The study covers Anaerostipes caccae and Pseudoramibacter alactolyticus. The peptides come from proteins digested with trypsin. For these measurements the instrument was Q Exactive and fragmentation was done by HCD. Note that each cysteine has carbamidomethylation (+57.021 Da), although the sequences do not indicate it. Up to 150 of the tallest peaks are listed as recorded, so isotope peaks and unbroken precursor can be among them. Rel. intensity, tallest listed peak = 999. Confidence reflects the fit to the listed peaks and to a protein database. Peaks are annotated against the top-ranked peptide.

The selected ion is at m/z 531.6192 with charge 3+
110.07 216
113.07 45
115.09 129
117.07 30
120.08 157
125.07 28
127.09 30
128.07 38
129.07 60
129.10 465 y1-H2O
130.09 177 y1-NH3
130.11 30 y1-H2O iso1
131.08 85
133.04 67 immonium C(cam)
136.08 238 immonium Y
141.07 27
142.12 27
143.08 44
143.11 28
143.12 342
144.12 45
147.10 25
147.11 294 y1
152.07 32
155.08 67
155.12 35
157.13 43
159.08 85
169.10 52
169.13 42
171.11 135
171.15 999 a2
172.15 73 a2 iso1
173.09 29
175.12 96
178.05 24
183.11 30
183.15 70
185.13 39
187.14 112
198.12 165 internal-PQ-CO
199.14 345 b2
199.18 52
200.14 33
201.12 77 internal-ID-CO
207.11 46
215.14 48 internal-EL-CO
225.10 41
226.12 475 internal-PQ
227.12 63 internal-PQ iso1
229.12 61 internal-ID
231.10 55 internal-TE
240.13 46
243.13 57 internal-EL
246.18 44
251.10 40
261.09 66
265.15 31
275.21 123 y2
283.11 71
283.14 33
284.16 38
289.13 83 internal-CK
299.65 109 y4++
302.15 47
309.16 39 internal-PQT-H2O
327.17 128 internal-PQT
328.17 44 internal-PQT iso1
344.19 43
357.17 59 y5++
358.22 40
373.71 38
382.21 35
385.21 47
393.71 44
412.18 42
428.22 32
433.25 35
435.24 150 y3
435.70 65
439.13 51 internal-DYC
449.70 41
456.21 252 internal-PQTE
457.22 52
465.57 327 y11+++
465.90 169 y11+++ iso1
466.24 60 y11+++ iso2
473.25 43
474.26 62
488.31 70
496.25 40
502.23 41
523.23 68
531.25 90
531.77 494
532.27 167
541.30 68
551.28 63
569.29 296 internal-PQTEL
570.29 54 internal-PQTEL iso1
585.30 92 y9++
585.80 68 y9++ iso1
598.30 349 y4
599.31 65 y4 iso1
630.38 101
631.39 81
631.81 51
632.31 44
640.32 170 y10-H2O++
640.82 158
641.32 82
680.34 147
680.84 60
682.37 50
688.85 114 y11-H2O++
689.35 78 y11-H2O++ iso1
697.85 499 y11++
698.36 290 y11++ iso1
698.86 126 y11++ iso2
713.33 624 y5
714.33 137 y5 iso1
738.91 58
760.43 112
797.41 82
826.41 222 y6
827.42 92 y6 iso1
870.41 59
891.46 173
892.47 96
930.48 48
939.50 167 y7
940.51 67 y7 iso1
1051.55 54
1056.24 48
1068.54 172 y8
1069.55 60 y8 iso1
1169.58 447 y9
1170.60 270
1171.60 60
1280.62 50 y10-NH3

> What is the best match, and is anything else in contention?
VVPQTELIDYCKK
Estimated confidence: very strong, 99%
Competing matches: none